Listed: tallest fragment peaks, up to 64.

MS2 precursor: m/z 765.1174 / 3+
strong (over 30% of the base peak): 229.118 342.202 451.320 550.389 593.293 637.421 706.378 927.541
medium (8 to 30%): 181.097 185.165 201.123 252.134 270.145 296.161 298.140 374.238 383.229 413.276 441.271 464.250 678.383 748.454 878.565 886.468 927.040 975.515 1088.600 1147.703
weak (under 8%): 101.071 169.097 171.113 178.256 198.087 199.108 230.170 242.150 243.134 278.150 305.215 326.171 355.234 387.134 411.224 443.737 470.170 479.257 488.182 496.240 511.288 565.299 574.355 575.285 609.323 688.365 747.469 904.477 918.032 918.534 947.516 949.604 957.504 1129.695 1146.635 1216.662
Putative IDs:
1. VELVPPTPAEIPTAIQSVK[TMTpro]	99%
PTMs: a TMTpro tag on K19; Chemical formula: C99[13C]7H178N22[15N]2O31; Monoisotopic mass: 2292.3265 Da; Error: +1.7 ppm; Intensity explained: 78%; Cleavages seen: 9 of 18; Species: Mus musculus; Precursor neutral mass: 2292.330 Da; Stretches of unproven order: V1-E2, P5-I11, P12-T13, I15-Q16
Interpreted peaks: 101.07: Imm-Q | 169.10: internal PA | 171.11: internal PT-CO | 181.10: internal PT-H2O | 199.11: internal PT | 201.12: a2 | 229.12: b2 | 242.15: internal IQ | 243.13: internal EL | 252.13: internal TPA-H2O | 270.15: internal TPA | 278.15: internal PPT-H2O | 296.16: internal PPT | 298.14: internal PAE | 305.22: cleaved tag | 342.20: b3 | 374.24: y4-H2O++ | 383.23: internal IPTA | 411.22: internal PAEI | 413.28: a4 | 441.27: b4 | 451.32: y1 | 464.25: internal PPTPA | 496.24: internal PTPAE | 511.29: internal PTAIQ | 550.39: y2 | 574.36: y8++ | 593.29: internal PPTPAE | 609.32: internal PTPAEI | 637.42: y3 | 747.47: y4-H2O | 748.45: y4-NH3 | 878.57: y5 | 918.03: y15-H2O++ | 918.53: y15-NH3++ | 927.04: y15++ | 927.54: y15++ isotope | 949.60: y6 | 1129.70: y8-H2O | 1146.64: b11 | 1147.70: y8

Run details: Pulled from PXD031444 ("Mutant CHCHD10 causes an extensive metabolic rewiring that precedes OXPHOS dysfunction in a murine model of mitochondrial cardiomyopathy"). The sample was prepared from Mus musculus. The study asks how mutant CHCHD10 drives metabolic rewiring and the mitochondrial integrated stress response in the heart before bioenergetic failure. Heart tissue from CHCHD10 knock-in mutant mice and wild-type controls was profiled by proteomics. The sample: material: heart. Digested with trypsin. Mass spectrometer Orbitrap Fusion Lumos, fragmentation HCD.